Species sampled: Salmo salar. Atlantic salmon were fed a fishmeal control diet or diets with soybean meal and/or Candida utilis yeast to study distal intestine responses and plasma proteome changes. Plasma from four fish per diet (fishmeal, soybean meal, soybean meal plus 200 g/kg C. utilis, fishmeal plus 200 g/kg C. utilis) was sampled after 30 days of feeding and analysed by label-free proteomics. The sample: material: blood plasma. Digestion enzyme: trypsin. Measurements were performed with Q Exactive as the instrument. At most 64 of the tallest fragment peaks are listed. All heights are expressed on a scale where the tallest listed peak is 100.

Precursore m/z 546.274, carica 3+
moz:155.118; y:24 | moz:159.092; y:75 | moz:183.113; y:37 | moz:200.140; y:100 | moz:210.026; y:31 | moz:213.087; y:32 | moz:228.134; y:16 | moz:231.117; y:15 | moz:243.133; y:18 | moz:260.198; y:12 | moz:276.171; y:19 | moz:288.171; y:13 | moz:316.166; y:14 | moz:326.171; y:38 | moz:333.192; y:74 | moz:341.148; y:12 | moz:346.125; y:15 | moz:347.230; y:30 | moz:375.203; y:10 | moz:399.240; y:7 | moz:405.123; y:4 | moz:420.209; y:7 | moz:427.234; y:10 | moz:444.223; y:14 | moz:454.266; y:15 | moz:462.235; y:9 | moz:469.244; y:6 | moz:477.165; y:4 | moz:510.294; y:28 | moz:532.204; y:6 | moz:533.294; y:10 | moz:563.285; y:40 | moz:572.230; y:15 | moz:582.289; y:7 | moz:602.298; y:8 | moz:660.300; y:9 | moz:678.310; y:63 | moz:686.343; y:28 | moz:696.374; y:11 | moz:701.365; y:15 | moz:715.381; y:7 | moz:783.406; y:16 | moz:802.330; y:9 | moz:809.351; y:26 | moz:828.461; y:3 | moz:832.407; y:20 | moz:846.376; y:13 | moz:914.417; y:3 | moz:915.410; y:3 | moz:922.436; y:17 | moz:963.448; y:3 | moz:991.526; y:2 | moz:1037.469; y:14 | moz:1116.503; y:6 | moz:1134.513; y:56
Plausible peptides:
1. NLFKPDLMDTEWK (0.99)
Theoretical neutral mass: 1635.7967 Da | Intensity explained: 62% | Bonds covered: 10 of 12 | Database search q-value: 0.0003 | Observed mass: 1635.800 Da | Order not fixed by the main ion series: N1-L2, W12-K13
Assigned peaks: 200.14 [a2] | 159.09 [imm W] | 333.19 [y2] | 678.31 [y5] | 1134.51 [y9] | 563.29 [y4] | 326.17 [PDL internal] | 213.09 [PD internal] | 809.35 [y6] | 276.17 [FK internal] | 922.44 [y7] | 228.13 [b2] | 346.13 [DTE internal] | 454.27 [KPDL internal] | 316.17 [y2-NH3] | 444.22 [y3-H2O] | 1037.47 [y8] | 375.20 [b3] | 462.24 [y3] | 660.30 [y5-H2O] | 715.38 [b6] | 1116.50 [y9-H2O] | 532.20 [DTEW internal] | 477.17 [MDTE internal] | 828.46 [b7]